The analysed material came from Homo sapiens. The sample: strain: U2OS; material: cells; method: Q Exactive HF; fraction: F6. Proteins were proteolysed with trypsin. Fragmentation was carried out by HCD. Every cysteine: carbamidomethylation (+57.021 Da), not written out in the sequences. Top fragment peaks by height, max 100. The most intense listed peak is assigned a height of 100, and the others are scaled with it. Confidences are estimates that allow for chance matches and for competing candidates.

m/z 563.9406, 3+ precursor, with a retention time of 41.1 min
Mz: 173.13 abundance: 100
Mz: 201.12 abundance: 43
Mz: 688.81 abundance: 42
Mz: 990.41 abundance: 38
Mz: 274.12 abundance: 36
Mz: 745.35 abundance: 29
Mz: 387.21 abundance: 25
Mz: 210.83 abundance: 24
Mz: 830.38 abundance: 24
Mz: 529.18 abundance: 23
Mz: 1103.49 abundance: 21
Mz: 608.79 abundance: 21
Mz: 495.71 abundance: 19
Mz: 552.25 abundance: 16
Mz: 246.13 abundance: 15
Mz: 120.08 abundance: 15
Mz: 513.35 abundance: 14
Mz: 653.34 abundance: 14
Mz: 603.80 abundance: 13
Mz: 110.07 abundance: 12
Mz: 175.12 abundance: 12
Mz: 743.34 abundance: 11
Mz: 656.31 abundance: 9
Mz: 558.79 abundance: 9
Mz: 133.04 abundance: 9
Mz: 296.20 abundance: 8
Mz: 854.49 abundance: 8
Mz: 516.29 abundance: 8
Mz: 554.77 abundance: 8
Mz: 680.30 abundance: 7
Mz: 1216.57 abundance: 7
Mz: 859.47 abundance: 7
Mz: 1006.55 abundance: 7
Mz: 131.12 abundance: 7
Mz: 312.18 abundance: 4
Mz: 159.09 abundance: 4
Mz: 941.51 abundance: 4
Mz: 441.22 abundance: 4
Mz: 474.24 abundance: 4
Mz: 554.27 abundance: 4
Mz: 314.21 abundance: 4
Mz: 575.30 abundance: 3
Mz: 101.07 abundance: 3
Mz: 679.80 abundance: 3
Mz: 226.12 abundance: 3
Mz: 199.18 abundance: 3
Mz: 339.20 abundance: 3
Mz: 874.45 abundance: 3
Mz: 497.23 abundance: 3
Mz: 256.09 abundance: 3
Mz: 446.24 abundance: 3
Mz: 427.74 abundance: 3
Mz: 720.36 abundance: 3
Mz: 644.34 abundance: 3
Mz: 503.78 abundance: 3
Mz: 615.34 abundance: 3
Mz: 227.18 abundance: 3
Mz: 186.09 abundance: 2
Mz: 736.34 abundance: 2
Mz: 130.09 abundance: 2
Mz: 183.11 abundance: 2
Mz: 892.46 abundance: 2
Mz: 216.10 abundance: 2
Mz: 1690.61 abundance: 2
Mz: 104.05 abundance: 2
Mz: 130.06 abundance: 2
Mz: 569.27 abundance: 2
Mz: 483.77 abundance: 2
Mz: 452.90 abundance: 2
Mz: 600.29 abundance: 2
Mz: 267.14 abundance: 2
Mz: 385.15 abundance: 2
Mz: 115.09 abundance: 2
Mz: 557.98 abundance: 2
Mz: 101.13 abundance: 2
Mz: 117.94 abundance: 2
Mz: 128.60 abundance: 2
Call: SLLCLLCSSSQEHR, probability 99%
PTMs: only the fixed ones; Chemical formula: C68H116N22O24S2; Calculated mass: 1688.7974 Da; Bond coverage: 12 of 13; Precursor neutral mass: 1688.800 Da
Peak labels: 173.13 is a(2), 201.12 is b(2), 688.81 is y(11)²⁺, 990.41 is y(8), 274.12 is LC internal, 745.35 is y(12)²⁺, 387.21 is LLC internal, 830.38 is y(7), 1103.49 is y(9), 608.79 is y(10)²⁺, 495.71 is y(8)²⁺, 552.25 is y(9)²⁺, 246.13 is LC-CO internal, 110.07 is imm(H), 175.12 is y(1), 743.34 is y(6), 656.31 is y(5), 133.04 is imm(C(cam)), 296.20 is b(3)-H2O, 680.30 is y(11)-NH3²⁺, 1216.57 is y(10), 312.18 is y(2), 441.22 is y(3), 474.24 is b(4), 314.21 is b(3), 101.07 is imm(Q), 679.80 is y(11)-H2O²⁺, 199.18 is LL-CO internal, 497.23 is y(12)³⁺, 227.18 is LL internal, 736.34 is y(12)-H2O²⁺, 183.11 is b(2)-H2O, 216.10 is SQ internal, 569.27 is y(4)